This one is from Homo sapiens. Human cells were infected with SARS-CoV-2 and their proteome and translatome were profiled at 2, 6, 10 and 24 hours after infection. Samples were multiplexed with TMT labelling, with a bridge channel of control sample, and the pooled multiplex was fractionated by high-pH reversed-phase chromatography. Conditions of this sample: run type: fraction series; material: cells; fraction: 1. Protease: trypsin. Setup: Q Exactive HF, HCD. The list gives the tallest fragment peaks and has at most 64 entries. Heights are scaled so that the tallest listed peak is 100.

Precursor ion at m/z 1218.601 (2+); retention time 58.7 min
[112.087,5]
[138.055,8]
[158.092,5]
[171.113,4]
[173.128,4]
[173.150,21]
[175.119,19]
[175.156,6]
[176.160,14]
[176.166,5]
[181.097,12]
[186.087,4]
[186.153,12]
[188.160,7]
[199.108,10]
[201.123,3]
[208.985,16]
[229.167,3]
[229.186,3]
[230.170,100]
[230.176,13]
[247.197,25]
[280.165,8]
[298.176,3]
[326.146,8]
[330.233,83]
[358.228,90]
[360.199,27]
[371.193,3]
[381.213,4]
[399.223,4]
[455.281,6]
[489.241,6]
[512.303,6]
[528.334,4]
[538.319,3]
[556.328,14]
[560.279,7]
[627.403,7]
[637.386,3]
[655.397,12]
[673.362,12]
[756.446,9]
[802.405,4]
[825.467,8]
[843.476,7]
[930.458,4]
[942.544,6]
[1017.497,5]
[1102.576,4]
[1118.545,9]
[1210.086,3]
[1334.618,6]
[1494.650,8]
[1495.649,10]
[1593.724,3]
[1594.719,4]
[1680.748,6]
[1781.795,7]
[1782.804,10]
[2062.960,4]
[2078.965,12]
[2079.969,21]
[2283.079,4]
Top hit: [TMT6plex]-QPTVTSVC[Carbamidomethyl]SETSQELAEGQR (prob. 99%)
Modifications: a TMT 6/10/11-plex tag on the N-terminus and carbamidomethylation on C8
Chemical formula: C96[13C]4H167N28[15N]O39S
Protein: PDZ and LIM domain protein 5 (PDLIM5, Q96HC4)
Species: Homo sapiens
Precursor neutral mass: 2435.187 Da
Order not fixed by the main ion series: S9-E10, G18-Q19
Fragment ions:
* 112.087 = imm R-NH3
* 158.092 = y1-NH3
* 171.113 = int(PT-CO)
* 173.128 = int(TV-CO)
* 175.119 = y1
* 181.097 = int(PT-H2O)
* 186.087 = int(GQ)
* 199.108 = int(PT)
* 201.123 = int(TV)
* 230.170 = whole tag
* 280.165 = int(PTV-H2O)
* 298.176 = int(PTV)
* 330.233 = a1
* 358.228 = b1
* 360.199 = y3
* 371.193 = int(QEL)
* 399.223 = int(PTVT)
* 455.281 = b2
* 489.241 = y4
* 528.334 = a3
* 538.319 = b3-H2O
* 556.328 = b3
* 560.279 = y5
* 627.403 = a4
* 637.386 = b4-H2O
* 655.397 = b4
* 673.362 = y6
* 756.446 = b5
* 802.405 = y7
* 825.467 = b6-H2O
* 843.476 = b6
* 930.458 = y8
* 942.544 = b7
* 1017.497 = y9
* 1102.576 = b8
* 1118.545 = y10
* 1210.086 = precursor-NH3²⁺
* 1334.618 = y12
* 1494.650 = y13
* 1495.649 = y13 iso1
* 1593.724 = y14
* 1594.719 = y14 iso1
* 1680.748 = y15
* 1781.795 = y16
* 1782.804 = y16 iso1
* 2078.965 = y19
* 2079.969 = y19 iso1